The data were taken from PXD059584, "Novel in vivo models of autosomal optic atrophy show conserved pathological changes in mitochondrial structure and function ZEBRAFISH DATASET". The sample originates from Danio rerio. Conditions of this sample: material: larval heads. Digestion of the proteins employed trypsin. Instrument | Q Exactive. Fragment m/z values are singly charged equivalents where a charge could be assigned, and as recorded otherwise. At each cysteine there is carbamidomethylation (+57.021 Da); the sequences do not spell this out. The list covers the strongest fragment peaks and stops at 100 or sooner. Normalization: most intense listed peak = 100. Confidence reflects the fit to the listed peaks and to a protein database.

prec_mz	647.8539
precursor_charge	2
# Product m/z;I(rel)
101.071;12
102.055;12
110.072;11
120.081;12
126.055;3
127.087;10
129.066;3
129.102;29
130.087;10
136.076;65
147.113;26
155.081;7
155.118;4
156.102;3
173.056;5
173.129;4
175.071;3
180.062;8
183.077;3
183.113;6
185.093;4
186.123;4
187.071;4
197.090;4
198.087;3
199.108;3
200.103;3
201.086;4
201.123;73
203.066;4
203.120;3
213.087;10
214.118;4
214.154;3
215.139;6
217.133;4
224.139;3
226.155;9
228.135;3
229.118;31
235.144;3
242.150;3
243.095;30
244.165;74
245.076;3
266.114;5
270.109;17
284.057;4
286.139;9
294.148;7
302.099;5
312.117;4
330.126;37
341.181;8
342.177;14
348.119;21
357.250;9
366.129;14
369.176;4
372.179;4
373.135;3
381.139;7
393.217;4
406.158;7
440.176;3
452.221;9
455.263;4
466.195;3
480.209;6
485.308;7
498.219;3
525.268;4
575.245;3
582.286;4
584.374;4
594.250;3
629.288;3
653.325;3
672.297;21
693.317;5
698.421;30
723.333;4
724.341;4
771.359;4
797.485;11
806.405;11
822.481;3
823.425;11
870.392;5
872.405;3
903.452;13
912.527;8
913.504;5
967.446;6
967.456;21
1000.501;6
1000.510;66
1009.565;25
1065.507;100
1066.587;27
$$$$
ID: VEGPDVNVQIPK, probability 0.99
Modifications: none
Matched intensity: 39%
Backbone bonds with an ion: 9 of 11
Protein match: AHNAK nucleoprotein (ahnak, F1QZ50)
Position in protein: 5385-5396
Stretches of unproven order: V1-E2, P4-D5
Labelled peaks:
mz,ion
101.071,immonium Q
102.055,immonium E
129.102,y1-H2O
130.087,y1-NH3
147.113,y1
201.123,a2
226.155,y2-H2O
229.118,b2
244.165,y2
270.109,int. GPD
286.139,b3
342.177,int. NVQ
357.250,y3
369.176,int. GPDV
455.263,int. NVQI
480.209,b5-H2O
485.308,y4
498.219,b5
525.268,int. PDVNV
584.374,y5
653.325,int. PDVNVQ
693.317,b7-H2O
698.421,y6
797.485,y7
1009.565,y9
1066.587,y10